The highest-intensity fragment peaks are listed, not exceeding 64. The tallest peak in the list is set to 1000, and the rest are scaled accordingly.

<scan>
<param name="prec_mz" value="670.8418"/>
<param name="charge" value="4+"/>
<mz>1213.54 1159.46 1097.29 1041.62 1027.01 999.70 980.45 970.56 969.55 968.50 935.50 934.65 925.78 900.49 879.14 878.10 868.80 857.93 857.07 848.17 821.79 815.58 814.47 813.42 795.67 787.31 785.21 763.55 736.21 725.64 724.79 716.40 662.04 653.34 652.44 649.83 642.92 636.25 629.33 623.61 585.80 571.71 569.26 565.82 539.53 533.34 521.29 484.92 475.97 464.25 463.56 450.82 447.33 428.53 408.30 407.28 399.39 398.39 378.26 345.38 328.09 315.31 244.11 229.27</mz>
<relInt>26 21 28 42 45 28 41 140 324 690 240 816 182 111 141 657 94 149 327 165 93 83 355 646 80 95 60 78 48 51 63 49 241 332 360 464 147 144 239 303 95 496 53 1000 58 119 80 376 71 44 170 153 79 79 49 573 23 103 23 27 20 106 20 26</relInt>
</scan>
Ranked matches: {"VARSTDSLDGPGEGSVQ(+0.98)PLPTAGGPSVK": 0.70}
Observed mass: 2679.338 Da
Assignments: y5++ = 244.11; y8+ +TAG = 716.40; y9+ +P = 813.42; y9++ = 407.28; b18++ = 878.10; b19++ +L = 934.65; y2-NH3+ = 229.27; y19++ or b18-H2O++ = 868.80; y20++ or b19-H2O++ = 925.78; y9+ M+1 = 814.47

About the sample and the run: The peptides result from digestion with trypsin. Instrument for these spectra: LTQ Orbitrap Velos. Fragment m/z values are accurate only to about 0.5.